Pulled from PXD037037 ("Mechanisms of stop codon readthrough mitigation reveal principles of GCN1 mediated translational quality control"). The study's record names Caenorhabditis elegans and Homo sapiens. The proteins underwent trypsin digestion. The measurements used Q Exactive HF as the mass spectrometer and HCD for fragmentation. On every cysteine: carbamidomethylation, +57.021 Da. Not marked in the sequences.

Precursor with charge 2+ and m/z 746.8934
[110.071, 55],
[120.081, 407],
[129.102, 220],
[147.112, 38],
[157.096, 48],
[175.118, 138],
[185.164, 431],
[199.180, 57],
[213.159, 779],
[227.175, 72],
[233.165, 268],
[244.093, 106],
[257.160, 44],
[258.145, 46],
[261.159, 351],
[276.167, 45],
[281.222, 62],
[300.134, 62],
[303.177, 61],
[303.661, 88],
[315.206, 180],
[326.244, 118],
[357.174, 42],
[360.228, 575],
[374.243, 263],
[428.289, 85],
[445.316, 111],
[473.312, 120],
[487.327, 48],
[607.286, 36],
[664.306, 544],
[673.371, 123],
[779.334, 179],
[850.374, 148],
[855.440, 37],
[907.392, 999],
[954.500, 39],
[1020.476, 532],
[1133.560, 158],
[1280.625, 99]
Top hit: no reliable match